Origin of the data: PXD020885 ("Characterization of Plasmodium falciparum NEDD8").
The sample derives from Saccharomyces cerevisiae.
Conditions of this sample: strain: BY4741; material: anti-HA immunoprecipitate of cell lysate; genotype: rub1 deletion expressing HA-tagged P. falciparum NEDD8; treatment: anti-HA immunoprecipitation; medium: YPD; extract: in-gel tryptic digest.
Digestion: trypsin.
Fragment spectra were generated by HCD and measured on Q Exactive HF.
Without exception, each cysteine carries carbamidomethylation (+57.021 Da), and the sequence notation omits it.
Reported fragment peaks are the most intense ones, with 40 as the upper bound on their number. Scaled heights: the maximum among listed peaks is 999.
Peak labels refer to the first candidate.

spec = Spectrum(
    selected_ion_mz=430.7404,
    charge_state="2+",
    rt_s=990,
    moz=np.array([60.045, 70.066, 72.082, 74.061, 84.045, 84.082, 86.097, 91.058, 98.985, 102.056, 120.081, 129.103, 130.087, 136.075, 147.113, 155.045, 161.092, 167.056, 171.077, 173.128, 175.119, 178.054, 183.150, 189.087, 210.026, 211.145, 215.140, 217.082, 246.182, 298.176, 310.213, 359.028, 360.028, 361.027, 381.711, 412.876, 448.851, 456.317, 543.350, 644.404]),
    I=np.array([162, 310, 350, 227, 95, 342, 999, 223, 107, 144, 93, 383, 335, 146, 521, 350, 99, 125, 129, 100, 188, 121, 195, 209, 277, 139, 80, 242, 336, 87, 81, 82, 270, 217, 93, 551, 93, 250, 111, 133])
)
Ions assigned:
| m/z | ion |
|---|---|
| 147.11 | y1 +K |
| 246.18 | y2 +V |
| 644.40 | y6 |
| 217.08 | b2 +SE |
| 129.10 | y1-H2O |
| 130.09 | y1-NH3 |
| 60.05 | a1 |
| 189.09 | a2 |
| 72.08 | immonium V |
| 84.05 | immonium E-H2O |
| 84.08 | immonium K-NH3 |
| 86.10 | immonium L/I |
| 102.06 | immonium E |
ID: SEIIGDVK, probable
PTMs: none
Error: +1.3 ppm
Organism: Saccharomyces cerevisiae
Precursor neutral mass: 859.466 Da
Order taken from the database: S1-E2, I3-D6